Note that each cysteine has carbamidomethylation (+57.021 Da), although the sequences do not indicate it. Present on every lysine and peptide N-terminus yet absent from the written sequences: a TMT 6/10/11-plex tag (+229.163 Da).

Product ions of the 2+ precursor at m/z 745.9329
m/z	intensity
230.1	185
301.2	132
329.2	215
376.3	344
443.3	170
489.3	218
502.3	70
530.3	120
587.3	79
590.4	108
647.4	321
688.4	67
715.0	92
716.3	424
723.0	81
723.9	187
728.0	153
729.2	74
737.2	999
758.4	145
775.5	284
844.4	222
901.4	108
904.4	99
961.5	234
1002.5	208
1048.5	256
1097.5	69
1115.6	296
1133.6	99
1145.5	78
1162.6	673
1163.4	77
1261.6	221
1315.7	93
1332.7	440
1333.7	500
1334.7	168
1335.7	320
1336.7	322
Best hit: VNSGEQGTLK [99%]
Chemical formula: C58[13C]8H113N15[15N]2O21
Matched intensity: 67%
From protein: Guanine nucleotide exchange factor VAV3 (VAV3, Q9UKW4)
Location: 565-574
Species: Homo sapiens
Precursor neutral mass: 1489.851 Da
Order not shown by the fragments: none
Fragment matches:
ion	m/z
a1	301.2
b1	329.2
y1	376.3
b2	443.3
y2	489.3
a3	502.3
b3	530.3
b4	587.3
y3	590.4
y4	647.4
a5	688.4
b5	716.3
p-H2O²⁺	737.2
y5-NH3	758.4
y5	775.5
b6	844.4
b7	901.4
y6	904.4
y7	961.5
b8	1002.5
y8	1048.5
b9-H2O	1097.5
b9	1115.6
y9-NH3	1145.5
y9	1162.6
y9 M+1	1163.4

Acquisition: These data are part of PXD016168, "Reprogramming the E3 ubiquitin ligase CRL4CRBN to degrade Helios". Species of origin: Homo sapiens. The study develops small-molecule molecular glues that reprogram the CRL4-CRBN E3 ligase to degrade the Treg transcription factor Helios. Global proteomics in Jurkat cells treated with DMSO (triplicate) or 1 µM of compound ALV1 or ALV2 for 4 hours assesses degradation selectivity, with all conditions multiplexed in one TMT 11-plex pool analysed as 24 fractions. Recorded for this sample: run type: fraction series; strain: Jurkat; material: cells; health: T-cell acute lymphoblastic leukemia cell line; time: 4 hours; tmt channels: vehicle (DMSO) x3, ALV1 1 µM, ALV2 1 µM; fraction: 6. Digestion: trypsin. The instrument in this experiment was Orbitrap Fusion Lumos; ions were fragmented by CID. Fragment masses are of low resolution, good to about 0.5 m/z.